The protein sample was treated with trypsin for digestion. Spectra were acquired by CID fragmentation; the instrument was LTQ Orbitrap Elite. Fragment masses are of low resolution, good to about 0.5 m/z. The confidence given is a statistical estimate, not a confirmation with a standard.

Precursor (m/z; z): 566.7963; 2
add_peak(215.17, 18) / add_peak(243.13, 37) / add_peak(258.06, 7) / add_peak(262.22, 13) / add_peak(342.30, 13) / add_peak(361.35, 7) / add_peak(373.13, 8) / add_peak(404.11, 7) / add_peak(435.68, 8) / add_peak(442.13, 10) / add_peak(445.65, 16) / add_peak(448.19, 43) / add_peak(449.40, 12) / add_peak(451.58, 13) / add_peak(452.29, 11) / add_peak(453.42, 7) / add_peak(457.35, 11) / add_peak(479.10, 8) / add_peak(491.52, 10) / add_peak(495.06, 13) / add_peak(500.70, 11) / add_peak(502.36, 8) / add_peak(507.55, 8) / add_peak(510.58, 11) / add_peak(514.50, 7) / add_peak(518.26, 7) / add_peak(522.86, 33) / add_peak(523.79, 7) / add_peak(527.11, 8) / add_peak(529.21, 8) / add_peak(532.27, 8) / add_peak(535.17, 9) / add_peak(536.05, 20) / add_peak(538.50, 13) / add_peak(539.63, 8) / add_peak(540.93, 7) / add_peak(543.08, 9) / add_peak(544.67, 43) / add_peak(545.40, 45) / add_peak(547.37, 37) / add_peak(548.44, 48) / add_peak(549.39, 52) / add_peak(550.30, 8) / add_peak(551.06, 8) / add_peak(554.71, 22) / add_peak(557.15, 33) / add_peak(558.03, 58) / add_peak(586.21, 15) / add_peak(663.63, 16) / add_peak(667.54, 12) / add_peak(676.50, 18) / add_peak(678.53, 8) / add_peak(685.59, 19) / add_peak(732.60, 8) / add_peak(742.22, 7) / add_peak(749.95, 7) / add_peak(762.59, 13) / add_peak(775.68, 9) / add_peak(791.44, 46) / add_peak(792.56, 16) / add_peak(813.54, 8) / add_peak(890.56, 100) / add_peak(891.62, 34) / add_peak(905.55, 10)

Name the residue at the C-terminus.
Arginine, i.e. R.

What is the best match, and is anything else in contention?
{"LEVDEVSVSR": 0.99}

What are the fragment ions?
262.22 (y2), 361.35 (y3), 448.19 (y4), 547.37 (y5), 676.50 (y6), 791.44 (y7), 890.56 (y8), 510.58 (y9(2+)), 243.13 (b2), 342.30 (b3), 457.35 (b4), 586.21 (b5), 529.21 (y5-H2O), 215.17 (a2), 558.03 (parent-H2O(2+)), 792.56 (y7 13C), 891.62 (y8 13C)

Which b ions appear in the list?
b2, b3, b4 and b5.

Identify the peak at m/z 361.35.
The signal at m/z 361.35 corresponds to y3, namely the last 3 residues (VSR), charge 1+.

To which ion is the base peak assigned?
What appears at m/z 890.56 is y8, namely the last 8 residues (VDEVSVSR), charge 1+.